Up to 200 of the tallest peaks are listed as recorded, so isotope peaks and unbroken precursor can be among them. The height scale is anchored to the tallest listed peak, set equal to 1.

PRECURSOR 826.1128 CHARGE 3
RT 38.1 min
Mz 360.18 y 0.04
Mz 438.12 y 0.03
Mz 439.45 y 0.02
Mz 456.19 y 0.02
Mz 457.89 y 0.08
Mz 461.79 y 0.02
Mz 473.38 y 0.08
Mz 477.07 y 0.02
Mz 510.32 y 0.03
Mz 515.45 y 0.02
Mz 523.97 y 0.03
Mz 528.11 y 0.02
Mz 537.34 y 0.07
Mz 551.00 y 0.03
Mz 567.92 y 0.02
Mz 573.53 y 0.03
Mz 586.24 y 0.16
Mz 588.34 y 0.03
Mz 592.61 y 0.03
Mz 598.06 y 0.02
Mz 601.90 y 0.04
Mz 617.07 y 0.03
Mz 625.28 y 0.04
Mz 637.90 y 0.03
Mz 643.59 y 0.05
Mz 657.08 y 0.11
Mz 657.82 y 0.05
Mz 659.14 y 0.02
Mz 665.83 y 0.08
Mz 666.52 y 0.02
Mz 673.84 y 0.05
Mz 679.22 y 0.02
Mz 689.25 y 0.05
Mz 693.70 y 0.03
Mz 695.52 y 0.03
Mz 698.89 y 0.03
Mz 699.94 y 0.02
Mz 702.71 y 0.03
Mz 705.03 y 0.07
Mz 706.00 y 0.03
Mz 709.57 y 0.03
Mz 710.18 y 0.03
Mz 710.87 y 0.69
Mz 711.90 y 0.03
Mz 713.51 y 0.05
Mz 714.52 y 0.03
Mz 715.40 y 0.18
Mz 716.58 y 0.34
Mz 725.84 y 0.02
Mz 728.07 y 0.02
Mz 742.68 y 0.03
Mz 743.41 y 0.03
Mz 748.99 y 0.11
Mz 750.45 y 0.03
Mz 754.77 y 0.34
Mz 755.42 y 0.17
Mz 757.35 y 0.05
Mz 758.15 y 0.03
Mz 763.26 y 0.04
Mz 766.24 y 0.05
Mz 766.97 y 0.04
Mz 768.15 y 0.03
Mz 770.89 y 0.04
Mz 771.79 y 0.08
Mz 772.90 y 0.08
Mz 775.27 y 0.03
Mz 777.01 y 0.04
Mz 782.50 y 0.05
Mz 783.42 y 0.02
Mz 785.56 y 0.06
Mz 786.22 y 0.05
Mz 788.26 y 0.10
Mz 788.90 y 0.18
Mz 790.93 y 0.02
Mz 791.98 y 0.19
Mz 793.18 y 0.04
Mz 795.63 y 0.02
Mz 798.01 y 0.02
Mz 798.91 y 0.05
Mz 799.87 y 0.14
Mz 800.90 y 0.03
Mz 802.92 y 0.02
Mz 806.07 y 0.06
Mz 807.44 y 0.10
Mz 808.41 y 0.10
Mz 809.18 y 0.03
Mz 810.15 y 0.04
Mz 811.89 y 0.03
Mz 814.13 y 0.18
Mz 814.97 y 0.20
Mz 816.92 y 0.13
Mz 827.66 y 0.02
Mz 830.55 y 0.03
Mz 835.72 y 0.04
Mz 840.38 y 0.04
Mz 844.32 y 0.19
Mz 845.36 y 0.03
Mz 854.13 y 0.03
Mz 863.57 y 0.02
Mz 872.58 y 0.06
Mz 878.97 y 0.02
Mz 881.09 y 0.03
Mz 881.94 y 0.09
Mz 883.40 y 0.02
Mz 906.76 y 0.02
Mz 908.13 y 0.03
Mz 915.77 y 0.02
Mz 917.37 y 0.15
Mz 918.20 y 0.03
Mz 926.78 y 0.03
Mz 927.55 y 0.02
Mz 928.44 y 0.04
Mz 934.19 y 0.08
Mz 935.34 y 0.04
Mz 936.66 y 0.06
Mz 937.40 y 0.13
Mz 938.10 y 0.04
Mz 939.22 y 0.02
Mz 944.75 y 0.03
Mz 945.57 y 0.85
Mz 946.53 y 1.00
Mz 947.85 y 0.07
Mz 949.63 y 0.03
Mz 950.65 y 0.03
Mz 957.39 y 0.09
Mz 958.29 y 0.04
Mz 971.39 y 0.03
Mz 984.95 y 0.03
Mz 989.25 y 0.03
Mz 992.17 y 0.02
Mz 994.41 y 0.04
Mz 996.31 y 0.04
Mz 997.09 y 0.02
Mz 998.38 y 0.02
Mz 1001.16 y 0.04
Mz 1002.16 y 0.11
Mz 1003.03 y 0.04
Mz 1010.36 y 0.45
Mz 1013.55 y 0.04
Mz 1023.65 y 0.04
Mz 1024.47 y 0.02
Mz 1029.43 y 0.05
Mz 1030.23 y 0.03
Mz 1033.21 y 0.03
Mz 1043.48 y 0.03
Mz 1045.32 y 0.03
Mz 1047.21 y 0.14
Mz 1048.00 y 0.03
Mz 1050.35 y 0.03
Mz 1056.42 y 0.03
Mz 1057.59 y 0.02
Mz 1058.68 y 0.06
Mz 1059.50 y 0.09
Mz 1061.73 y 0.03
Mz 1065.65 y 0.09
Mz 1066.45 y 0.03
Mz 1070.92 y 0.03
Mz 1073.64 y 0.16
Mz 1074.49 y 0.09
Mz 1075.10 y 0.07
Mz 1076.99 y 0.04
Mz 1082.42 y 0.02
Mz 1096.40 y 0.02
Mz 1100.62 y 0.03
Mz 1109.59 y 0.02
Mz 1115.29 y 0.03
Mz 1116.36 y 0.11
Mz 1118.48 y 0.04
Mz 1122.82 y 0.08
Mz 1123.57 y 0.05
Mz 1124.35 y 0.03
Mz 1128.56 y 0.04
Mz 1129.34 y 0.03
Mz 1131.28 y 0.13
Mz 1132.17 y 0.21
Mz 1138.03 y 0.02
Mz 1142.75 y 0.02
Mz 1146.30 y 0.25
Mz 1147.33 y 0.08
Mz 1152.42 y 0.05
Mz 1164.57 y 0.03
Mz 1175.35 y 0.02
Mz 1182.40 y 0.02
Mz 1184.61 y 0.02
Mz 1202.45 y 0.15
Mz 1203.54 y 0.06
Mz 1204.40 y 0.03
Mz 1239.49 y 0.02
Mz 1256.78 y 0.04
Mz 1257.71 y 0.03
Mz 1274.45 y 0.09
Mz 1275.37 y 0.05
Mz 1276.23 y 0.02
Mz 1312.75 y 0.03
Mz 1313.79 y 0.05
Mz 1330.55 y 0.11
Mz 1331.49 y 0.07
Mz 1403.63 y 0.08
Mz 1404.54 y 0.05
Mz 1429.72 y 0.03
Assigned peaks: 945.57 y8; 1010.36 y17^2+; 754.77 y19^3+; 716.58 y18^3+; 844.32 y7; 715.40 y6 or y12^2+; 1073.64 y9; 586.24 y5 or b5; 917.37 y15^2+ or b8-NH3; 1202.45 y10; 816.92 b14^2+; 1131.28 y19^2+; 1330.55 y11; 1116.36 b19^2+; 788.26 b7-H2O or y20^3+; 1074.49 y9 isotope; 881.94 b15^2+; 1059.50 b18^2+; 1274.45 b11; 665.83 y11^2+; 934.19 b8; 1403.63 b12; 1331.49 y11 isotope; 1203.54 y10 isotope; 1404.54 b12 isotope; 1275.37 b11 isotope; 935.34 b8 isotope; 360.18 y3; 845.36 y7 isotope; 1429.72 y12
Sequence: LTDQKGYQLVQEKTEELLNAR
Confidence in the match: 99%
Chemical formula: C107H178N30O37; Precursor error: +7.9 ppm; Share of listed intensity explained: 32%; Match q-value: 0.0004; Organism: Trichococcus patagoniensis; Precursor neutral mass: 2475.317 Da; Stretches of unproven order: L1-T2, K5-Q8, E16-L18, A20-R21

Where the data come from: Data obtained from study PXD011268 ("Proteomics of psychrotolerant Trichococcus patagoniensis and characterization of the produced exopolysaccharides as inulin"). The sample was sourced from Trichococcus patagoniensis. Recorded for this sample: strain: DSM 18806T; material: cells; treatment: growth at 0 °C; extract: French press lysate, in-gel tryptic digest; fraction: gel slice b. Proteolytic enzyme: trypsin. Instrument: LTQ Orbitrap; fragmentation: CID. Fragment m/z values are accurate only to about 0.5.